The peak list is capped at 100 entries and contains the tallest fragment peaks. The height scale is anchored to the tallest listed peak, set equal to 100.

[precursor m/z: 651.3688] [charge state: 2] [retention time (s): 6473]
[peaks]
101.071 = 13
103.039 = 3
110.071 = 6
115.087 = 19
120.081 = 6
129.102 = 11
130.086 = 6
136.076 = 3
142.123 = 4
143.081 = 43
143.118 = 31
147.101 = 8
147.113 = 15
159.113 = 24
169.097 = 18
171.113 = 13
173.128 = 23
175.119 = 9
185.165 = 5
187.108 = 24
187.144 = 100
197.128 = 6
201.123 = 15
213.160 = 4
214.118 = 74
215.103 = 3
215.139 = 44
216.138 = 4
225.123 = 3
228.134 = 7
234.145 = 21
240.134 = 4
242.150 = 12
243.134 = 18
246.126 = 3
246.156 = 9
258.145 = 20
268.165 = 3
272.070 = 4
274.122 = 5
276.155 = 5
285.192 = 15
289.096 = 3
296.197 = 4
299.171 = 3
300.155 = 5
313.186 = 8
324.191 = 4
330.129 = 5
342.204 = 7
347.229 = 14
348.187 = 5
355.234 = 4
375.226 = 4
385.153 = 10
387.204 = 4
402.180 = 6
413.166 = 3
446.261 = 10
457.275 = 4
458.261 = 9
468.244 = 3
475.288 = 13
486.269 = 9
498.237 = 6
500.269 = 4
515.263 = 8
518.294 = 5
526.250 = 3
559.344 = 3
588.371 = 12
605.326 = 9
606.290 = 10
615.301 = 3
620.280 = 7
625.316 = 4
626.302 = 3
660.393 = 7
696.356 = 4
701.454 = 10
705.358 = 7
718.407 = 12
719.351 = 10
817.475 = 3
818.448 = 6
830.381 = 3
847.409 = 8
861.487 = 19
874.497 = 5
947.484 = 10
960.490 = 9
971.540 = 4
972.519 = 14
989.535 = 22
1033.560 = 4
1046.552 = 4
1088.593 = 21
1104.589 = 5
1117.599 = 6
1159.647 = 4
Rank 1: AAAVQC(cam)LLQLSK
ID confidence: 99%
Molecular formula: C56H100N16O17S
Share of listed intensity explained: 37%
Source protein: Uncharacterized protein (CHLRE_14g624900v5, A8IUF4)
Protein positions: 586-597
Precursor neutral mass: 1300.723 Da
Interpreted peaks: 214.118: b3 | 143.081: b2 | 989.535: y8 | 234.145: y2 | 861.487: y7 | 115.087: a2 | 285.192: a4 | 147.113: y1 | 347.229: y3 | 972.519: y8-NH3 | 475.288: y4 | 101.071: imm(Q) | 588.371: y5 | 242.150: internal AAV | 129.102: y1-H2O | 701.454: y6 | 458.261: y4-NH3 | 486.269: y8-H2O++ | 515.263: internal QC(cam)LL | 313.186: b4 | 130.086: y1-NH3 | 402.180: internal QC(cam)L | 971.540: y8-H2O | 457.275: y4-H2O | 387.204: internal C(cam)LL | 696.356: b7-H2O | 355.234: internal LLQ | 1159.647: y10 | 299.171: internal AVQ
Probable second peptide in the scan: TIVDDVTIAVEK [z=2] - 215.139: b2 | 276.155: y2 | 375.226: y3 | 446.261: y4 | 559.344: y5 | 660.393: y6

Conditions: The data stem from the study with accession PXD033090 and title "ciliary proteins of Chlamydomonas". Derived from Chlamydomonas reinhardtii. Conditions of this sample: strain: 21gr (CC-1690, mt+); genotype: wild type; material: cilia. The proteins underwent trypsin digestion. Recorded with HCD fragmentation (instrument: Q Exactive HF).